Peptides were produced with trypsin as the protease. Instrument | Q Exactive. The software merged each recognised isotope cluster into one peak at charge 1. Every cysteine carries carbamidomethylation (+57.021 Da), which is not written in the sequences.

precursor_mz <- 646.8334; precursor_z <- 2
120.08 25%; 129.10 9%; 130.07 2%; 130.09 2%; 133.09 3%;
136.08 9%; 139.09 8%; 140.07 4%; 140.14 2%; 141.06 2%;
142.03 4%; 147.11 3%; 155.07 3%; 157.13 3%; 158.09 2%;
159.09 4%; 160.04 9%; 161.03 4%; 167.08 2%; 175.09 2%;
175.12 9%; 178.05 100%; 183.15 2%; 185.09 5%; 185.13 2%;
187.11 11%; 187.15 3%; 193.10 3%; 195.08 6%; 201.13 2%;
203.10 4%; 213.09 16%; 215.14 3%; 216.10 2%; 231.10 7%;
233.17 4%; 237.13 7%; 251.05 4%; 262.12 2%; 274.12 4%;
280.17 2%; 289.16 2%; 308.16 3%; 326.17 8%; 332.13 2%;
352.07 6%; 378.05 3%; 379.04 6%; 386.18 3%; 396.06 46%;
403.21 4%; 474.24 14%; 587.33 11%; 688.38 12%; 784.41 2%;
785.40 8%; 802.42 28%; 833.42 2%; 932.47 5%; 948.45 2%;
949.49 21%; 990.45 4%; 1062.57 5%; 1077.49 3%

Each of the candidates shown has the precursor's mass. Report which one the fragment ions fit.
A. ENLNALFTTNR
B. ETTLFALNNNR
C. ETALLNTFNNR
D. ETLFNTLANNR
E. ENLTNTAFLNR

D, i.e. ETLFNTLANNR. Count of matched b and y ions: 3 for A, 5 for B, 5 for C, 10 for D and 2 for E.

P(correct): 0.99
Ions assigned:
m/z 120.08: F immonium
m/z 158.09: y1-NH3
m/z 175.12: y1
m/z 203.10: a2
m/z 213.09: b2-H2O
m/z 231.10: b2
m/z 289.16: y2
m/z 326.17: b3-H2O
m/z 386.18: y3-NH3
m/z 403.21: y3
m/z 474.24: y4
m/z 587.33: y5
m/z 688.38: y6
m/z 784.41: y7-H2O
m/z 785.40: y7-NH3
m/z 802.42: y7
m/z 932.47: y8-NH3
m/z 949.49: y8
m/z 1062.57: y9